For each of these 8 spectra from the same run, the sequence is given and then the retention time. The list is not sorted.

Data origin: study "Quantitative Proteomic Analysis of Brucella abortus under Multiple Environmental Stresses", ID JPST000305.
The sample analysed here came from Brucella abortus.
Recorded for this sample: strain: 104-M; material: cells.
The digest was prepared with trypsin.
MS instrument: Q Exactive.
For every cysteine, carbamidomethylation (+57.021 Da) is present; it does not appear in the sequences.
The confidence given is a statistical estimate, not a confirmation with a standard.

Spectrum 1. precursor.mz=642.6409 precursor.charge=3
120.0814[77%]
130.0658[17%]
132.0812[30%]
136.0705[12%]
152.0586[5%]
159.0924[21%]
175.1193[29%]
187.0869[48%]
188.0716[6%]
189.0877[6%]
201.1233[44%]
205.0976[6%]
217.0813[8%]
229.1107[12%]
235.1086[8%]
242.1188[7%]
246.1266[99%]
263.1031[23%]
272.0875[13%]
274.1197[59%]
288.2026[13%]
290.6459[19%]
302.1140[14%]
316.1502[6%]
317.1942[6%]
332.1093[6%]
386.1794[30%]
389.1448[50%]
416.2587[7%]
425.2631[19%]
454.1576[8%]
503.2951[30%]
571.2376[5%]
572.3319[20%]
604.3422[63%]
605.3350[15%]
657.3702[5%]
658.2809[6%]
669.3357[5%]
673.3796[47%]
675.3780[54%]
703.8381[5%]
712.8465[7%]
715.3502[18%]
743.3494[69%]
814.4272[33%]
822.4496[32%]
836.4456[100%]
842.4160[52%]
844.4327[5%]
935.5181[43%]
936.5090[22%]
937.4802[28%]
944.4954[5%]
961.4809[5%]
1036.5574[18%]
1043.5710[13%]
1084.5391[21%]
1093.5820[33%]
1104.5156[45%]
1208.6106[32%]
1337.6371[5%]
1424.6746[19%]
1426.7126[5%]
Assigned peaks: 120.0814 -> immonium F; 159.0924 -> immonium W; 175.1193 -> y1; 189.0877 -> int(SE-CO); 201.1233 -> int(IS); 217.0813 -> int(SE); 246.1266 -> a2; 274.1197 -> b2; 288.2026 -> y2; 302.1140 -> int(WD); 316.1502 -> int(DIS); 332.1093 -> int(SED); 389.1448 -> b3; 425.2631 -> y3; 572.3319 -> y4; 669.3357 -> y11++; 673.3796 -> y5; 703.8381 -> y12-H2O++; 712.8465 -> y12++; 836.4456 -> y6; 935.5181 -> y7; 1036.5574 -> y8; 1093.5820 -> y9; 1208.6106 -> y10; 1337.6371 -> y11; 1424.6746 -> y12
Sequence: SWDISEDGTVYTFHLR (0.99)
Further peaks fit a co-eluting peptide: RDNPPYVFDFATSVAAR (3+), giving 317.1942 -> y3; 386.1794 -> b3; 503.2951 -> y5; 604.3422 -> y6; 675.3780 -> y7; 743.3494 -> b6; 822.4496 -> y8; 842.4160 -> b7; 937.4802 -> y9; 1084.5391 -> y10; 1104.5156 -> b9
Retention time: 61.7 min

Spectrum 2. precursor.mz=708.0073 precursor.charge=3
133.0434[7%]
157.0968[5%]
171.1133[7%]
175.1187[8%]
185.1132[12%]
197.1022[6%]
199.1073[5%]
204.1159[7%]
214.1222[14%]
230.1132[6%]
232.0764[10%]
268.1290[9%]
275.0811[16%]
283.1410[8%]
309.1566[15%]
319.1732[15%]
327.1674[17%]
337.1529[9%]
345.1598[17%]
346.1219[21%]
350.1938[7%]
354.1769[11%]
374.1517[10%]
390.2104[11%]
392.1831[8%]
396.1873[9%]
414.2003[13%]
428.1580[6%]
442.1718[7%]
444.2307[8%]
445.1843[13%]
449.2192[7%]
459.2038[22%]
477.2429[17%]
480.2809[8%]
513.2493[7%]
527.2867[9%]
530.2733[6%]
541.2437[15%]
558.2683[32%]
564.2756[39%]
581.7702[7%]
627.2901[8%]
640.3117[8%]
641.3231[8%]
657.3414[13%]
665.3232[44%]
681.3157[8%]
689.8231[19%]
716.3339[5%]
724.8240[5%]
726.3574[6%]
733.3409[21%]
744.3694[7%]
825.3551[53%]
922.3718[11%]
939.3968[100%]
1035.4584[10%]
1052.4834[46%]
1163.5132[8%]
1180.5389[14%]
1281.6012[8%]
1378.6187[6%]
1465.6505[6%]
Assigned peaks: 133.0434 -> immonium C(cam); 171.1133 -> int(PT-CO); 175.1187 -> y1; 199.1073 -> int(PT); 214.1222 -> b2; 230.1132 -> int(TQ); 232.0764 -> int(CA); 275.0811 -> int(NC); 309.1566 -> int(PTQ-H2O); 319.1732 -> y3; 327.1674 -> int(PTQ); 345.1598 -> int(CAL); 374.1517 -> b3; 390.2104 -> y4; 414.2003 -> int(SPTQ); 428.1580 -> b4-NH3; 444.2307 -> int(CALV); 445.1843 -> b4; 459.2038 -> int(NCAL); 477.2429 -> y5; 530.2733 -> a5; 541.2437 -> b5-NH3; 558.2683 -> b5; 564.2756 -> y6; 581.7702 -> y11-H2O++; 640.3117 -> b6-NH3; 657.3414 -> b6; 665.3232 -> y7; 681.3157 -> y13-NH3++; 689.8231 -> y13++; 724.8240 -> y14-NH3++; 726.3574 -> b7-H2O; 733.3409 -> y14++; 744.3694 -> b7; 825.3551 -> y8; 922.3718 -> y9-NH3; 939.3968 -> y9; 1035.4584 -> y10-NH3; 1052.4834 -> y10; 1163.5132 -> y11-NH3; 1180.5389 -> y11; 1281.6012 -> y12
Sequence: VNCALVSPTQLNCTSSAGSR (0.99)
Retention time: 42.5 min

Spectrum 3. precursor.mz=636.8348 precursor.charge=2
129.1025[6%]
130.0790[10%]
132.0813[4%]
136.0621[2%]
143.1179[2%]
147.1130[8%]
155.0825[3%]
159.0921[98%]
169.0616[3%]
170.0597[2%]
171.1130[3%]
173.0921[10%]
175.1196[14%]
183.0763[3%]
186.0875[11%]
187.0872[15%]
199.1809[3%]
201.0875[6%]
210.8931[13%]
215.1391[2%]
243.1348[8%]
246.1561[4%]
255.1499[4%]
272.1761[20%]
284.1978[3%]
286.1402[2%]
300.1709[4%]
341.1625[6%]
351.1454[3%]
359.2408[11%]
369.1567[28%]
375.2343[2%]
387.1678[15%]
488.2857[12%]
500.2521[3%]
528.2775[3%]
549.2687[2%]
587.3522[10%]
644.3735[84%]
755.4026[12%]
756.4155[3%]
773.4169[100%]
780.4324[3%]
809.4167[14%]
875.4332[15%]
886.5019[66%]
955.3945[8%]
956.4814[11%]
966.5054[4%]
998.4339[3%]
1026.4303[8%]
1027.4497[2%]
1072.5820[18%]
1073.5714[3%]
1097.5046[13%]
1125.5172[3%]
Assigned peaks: 159.0921 -> immonium W; 173.0921 -> a2; 175.1196 -> y1; 183.0763 -> b2-H2O; 201.0875 -> b2; 215.1391 -> int(LE-CO); 243.1348 -> int(LE); 246.1561 -> y2; 272.1761 -> int(WL-CO); 286.1402 -> int(EGV); 300.1709 -> int(WL); 359.2408 -> y3; 369.1567 -> b3-H2O; 387.1678 -> b3; 488.2857 -> y4; 500.2521 -> b4; 528.2775 -> y9-NH3++; 587.3522 -> y5; 644.3735 -> y6; 755.4026 -> y7-H2O; 773.4169 -> y7; 886.5019 -> y8; 1072.5820 -> y9
Sequence: EAWLEGVELAR (0.99)
Retention time: 59.7 min

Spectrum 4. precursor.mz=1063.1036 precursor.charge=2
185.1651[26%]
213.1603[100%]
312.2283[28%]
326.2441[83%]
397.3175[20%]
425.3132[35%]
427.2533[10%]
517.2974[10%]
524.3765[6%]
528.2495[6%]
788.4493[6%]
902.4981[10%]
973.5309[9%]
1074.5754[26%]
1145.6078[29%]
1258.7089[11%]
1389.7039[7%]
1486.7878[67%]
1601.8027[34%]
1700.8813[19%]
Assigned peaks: 185.1651 -> a2; 213.1603 -> b2; 312.2283 -> int(VIV); 326.2441 -> b3; 397.3175 -> a4; 425.3132 -> b4; 427.2533 -> int(IVVD); 517.2974 -> y5; 524.3765 -> b5; 788.4493 -> y8; 902.4981 -> y9; 973.5309 -> y10; 1074.5754 -> y11; 1145.6078 -> y12; 1258.7089 -> y13; 1486.7878 -> y15; 1601.8027 -> y16; 1700.8813 -> y17
Sequence: LVIVVDPMLATANSAIAAIDK (0.99)
Retention time: 78.7 min

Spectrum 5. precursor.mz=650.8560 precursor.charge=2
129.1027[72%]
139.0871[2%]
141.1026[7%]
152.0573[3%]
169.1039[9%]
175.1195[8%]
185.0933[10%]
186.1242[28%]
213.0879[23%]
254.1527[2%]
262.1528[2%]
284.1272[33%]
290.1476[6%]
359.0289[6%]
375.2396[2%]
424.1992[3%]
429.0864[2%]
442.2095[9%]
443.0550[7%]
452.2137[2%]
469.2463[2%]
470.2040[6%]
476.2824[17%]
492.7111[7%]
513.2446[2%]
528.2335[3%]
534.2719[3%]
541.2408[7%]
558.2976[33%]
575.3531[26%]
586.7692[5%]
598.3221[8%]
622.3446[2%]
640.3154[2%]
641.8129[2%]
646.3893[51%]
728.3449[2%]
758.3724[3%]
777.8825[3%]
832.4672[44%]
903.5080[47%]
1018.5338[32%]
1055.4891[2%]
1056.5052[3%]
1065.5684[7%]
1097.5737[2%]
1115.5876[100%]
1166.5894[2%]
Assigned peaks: 175.1195 -> y1; 185.0933 -> int(PD-CO); 186.1242 -> b2; 213.0879 -> int(PD); 262.1528 -> y2; 284.1272 -> int(PDA); 375.2396 -> y3; 452.2137 -> b5-NH3; 469.2463 -> b5; 470.2040 -> int(PDAW); 476.2824 -> y4; 541.2408 -> int(PDAWA); 558.2976 -> y10++; 575.3531 -> y5; 622.3446 -> y11++; 640.3154 -> int(PDAWAV); 646.3893 -> y6; 832.4672 -> y7; 903.5080 -> y8; 1018.5338 -> y9; 1097.5737 -> y10-H2O; 1115.5876 -> y10
Sequence: GKPDAWAVTLSR (0.99)
Retention time: 42.7 min

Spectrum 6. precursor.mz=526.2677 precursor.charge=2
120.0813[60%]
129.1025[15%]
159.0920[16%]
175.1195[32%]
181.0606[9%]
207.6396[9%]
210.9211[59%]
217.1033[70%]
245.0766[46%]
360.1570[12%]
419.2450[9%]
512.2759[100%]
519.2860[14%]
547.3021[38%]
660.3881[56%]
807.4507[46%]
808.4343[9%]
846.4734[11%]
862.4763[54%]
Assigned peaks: 120.0813 -> immonium F; 175.1195 -> y1; 245.0766 -> b2; 419.2450 -> y3; 547.3021 -> y4; 660.3881 -> y5; 807.4507 -> y6
Sequence: DEFLQLMR (0.99)
Retention time: 60.1 min

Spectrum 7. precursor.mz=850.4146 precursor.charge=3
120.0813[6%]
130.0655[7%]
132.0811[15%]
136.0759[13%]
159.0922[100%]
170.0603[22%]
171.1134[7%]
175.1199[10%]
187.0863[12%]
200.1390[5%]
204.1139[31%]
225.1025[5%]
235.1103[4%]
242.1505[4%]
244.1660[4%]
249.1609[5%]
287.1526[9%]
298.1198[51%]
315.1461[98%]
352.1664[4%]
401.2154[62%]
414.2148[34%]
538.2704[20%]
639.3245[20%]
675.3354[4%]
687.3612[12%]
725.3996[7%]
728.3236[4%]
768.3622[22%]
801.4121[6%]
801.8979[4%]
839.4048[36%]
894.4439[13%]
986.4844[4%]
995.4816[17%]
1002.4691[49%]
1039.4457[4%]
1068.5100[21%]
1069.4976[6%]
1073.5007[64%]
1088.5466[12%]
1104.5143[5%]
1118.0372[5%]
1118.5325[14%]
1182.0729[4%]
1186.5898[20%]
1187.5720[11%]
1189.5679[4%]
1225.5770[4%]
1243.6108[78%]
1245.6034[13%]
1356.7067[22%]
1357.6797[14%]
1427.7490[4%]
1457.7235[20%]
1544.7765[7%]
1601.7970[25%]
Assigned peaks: 120.0813 -> immonium F; 136.0759 -> immonium Y; 159.0922 -> immonium W; 171.1134 -> int(LG); 175.1199 -> y1; 235.1103 -> int(AY); 242.1505 -> int(GLA); 287.1526 -> a2; 298.1198 -> b2-NH3; 315.1461 -> b2; 401.2154 -> y3; 414.2148 -> b3; 538.2704 -> y4; 639.3245 -> y5; 675.3354 -> b6; 768.3622 -> y6; 801.4121 -> y15++; 839.4048 -> y7; 894.4439 -> y16++; 1002.4691 -> y8; 1068.5100 -> y20++; 1073.5007 -> y9; 1118.0372 -> y21++; 1182.0729 -> y22++; 1186.5898 -> y10; 1243.6108 -> y11; 1356.7067 -> y12; 1457.7235 -> y13; 1544.7765 -> y14; 1601.7970 -> y15
Sequence: WQVFGGSWGSTLGLAYAETHPER (0.99)
Retention time: 71.7 min

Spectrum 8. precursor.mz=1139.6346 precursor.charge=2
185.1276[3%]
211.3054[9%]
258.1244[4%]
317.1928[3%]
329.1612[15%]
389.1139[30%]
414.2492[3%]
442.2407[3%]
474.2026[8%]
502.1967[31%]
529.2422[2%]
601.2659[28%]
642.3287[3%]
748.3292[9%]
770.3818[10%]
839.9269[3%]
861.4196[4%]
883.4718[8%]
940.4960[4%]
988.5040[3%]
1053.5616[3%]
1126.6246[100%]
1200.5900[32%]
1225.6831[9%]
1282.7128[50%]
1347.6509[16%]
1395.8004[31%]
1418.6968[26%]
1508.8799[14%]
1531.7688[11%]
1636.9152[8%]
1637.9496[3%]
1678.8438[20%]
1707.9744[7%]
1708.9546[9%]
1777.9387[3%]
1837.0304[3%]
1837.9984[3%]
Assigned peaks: 185.1276 -> int(AI); 258.1244 -> b2; 317.1928 -> y3; 329.1612 -> b3; 414.2492 -> a4; 442.2407 -> b4; 642.3287 -> b6; 770.3818 -> b7; 883.4718 -> b8; 1053.5616 -> b10; 1126.6246 -> y12; 1225.6831 -> y13; 1282.7128 -> y14; 1395.8004 -> y15; 1508.8799 -> y16; 1636.9152 -> y17; 1707.9744 -> y18; 1837.0304 -> y19
Sequence: WAAIEAQILGVPATGIEAAVAAR (0.99)
Retention time: 75.6 min